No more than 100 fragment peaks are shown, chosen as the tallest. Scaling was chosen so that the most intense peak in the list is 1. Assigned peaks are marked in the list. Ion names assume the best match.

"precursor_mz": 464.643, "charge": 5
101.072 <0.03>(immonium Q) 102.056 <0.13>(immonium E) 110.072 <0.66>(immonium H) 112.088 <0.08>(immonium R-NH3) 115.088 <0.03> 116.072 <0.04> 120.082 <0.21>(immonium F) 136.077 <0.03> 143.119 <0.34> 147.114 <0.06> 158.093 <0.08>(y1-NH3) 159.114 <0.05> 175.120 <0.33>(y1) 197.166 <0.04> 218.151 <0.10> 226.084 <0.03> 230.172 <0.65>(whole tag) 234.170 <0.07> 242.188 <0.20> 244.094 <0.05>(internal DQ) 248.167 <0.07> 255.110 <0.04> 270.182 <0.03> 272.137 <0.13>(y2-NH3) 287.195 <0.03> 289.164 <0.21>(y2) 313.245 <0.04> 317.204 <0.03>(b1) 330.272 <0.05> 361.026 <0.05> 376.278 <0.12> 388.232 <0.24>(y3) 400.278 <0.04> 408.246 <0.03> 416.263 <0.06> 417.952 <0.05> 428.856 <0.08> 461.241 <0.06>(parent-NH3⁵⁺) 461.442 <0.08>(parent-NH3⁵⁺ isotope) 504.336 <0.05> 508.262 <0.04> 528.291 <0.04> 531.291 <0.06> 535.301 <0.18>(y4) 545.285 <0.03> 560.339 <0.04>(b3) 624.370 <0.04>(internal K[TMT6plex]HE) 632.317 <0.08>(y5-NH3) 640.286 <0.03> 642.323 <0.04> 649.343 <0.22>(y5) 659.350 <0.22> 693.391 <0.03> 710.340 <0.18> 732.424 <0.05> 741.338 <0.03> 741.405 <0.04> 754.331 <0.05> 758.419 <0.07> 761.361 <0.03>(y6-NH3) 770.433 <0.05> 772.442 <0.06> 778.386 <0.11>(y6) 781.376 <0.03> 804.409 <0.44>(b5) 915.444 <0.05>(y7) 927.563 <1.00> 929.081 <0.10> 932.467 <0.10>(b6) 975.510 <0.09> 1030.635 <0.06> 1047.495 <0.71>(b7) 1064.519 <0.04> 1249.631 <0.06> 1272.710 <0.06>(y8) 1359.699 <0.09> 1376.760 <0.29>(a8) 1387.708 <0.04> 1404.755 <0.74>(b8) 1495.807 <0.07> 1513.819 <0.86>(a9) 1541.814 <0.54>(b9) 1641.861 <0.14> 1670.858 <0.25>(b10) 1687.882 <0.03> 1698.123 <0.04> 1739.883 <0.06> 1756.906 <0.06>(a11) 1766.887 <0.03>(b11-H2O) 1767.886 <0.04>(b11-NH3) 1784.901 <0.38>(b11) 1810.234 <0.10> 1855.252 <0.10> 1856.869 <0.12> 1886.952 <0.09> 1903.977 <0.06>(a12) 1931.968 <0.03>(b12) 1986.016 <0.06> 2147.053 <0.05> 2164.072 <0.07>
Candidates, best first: {"[TMT6plex]-SSREDQDK[TMT6plex]HENFVNR": "very strong, 99%"}
Modifications: a TMT 6/10/11-plex tag on the N-terminus and a TMT 6/10/11-plex tag on K8
Calculated mass: 2318.1769 Da
Intensity explained: 62%
Protein match: Serine protein kinase (prkA, Q0K3C7)
Protein positions: 601-615
Species: Cupriavidus necator
Precursor neutral mass: 2318.179 Da
Order not fixed by the main ion series: S2-R3, E4-D5

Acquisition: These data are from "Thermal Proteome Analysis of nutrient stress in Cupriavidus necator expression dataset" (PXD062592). The sample originates from Cupriavidus necator H16. Proteolysis was carried out with trypsin. The instrument used was Q Exactive. Processing: isotope clusters collapsed and converted to charge 1; other peaks left as measured.